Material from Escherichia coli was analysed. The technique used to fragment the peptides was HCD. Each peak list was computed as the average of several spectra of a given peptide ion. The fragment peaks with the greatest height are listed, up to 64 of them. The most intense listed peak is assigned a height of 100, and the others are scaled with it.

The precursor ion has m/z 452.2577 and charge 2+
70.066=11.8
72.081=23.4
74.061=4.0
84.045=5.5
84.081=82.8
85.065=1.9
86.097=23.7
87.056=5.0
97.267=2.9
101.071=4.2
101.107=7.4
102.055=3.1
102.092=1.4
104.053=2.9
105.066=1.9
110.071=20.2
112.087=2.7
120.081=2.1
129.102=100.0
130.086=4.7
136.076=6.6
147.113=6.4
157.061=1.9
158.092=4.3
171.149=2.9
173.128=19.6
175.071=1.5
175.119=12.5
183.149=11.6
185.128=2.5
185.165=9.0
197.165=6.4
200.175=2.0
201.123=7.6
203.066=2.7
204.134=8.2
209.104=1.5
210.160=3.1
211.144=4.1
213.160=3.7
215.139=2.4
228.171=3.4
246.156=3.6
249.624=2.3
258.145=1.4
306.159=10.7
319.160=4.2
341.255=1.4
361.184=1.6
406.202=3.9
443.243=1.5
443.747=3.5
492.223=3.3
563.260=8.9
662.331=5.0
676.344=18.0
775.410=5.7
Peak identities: {"175.119": "y1", "306.159": "y2", "492.223": "y4", "563.260": "y5", "676.344": "y6", "775.410": "y7", "228.171": "b2", "341.255": "b3", "158.092": "y1-NH3", "210.160": "b2-H2O", "211.144": "b2-NH3", "101.107": "a1", "200.175": "a2", "443.747": "prec-NH3++", "72.081": "imm. V", "84.045": "imm. E-H2O", "84.081": "imm. K-NH3", "86.097": "imm. L/I", "102.055": "imm. E", "104.053": "imm. M", "112.087": "imm. R-NH3"}
Shortlist: {"KVLAGEMR": "99%"}
Elemental formula: C38H70N12O11S
Theoretical neutral mass: 902.5008 Da